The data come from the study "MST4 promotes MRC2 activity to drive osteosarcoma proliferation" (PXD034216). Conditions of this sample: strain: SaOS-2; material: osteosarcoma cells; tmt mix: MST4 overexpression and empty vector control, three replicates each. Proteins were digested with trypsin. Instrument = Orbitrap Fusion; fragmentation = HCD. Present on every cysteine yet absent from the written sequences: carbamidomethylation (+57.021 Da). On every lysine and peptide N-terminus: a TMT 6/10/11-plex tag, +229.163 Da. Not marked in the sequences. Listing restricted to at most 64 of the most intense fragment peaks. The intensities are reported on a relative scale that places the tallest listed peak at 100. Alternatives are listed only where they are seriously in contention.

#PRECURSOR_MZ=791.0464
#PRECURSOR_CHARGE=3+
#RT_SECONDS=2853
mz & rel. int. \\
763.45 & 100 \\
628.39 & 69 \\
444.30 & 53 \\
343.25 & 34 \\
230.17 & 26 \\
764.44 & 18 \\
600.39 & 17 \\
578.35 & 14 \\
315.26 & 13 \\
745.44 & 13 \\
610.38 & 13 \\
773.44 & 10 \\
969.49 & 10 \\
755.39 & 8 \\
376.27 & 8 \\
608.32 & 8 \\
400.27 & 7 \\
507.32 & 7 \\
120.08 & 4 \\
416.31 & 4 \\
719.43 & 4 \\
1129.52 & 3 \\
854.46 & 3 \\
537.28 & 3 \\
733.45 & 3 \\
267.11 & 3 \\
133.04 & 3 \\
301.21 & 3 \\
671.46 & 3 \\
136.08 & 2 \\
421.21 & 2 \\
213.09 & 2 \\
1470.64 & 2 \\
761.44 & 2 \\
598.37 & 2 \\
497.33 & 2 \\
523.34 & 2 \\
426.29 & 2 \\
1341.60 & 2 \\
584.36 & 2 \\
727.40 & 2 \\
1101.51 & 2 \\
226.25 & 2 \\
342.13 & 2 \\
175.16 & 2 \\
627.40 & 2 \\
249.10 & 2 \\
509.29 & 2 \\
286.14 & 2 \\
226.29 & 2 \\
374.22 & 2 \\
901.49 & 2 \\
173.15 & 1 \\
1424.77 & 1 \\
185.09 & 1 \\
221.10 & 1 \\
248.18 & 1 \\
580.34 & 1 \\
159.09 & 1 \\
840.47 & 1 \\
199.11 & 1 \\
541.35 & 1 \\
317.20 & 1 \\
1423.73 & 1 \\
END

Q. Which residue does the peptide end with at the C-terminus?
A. The residue is lysine (K).

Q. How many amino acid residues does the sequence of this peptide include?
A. The peptide is 16 residues long.

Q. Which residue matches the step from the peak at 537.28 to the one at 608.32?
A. The interval measures 71.04 and matches alanine (A), residue mass 71.04.

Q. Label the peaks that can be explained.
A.
376.27	y1 +K
507.32	y2 +M
578.35	y3 +A
764.44	y4 +W
901.49	y5 +H
317.20	b1 +S
374.22	b2 +G
537.28	b3 +Y
608.32	b4 +A
755.39	b5 +F
854.46	b6 +V
969.49	b7 +D
1129.52	b8 +C
1341.60	b10 +PD
1470.64	b11 +E
509.29	a3
727.40	a5
120.08	imm(F)
133.04	imm(C(cam))
136.08	imm(Y)
159.09	imm(W)
230.17	cleaved tag

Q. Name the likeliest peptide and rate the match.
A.
1) SGYAFVDCPDEHWAMK (prob. 0.99)

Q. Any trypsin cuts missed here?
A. It has none.

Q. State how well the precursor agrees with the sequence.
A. Theory gives m/z 791.0466; the error is then -0.2 ppm.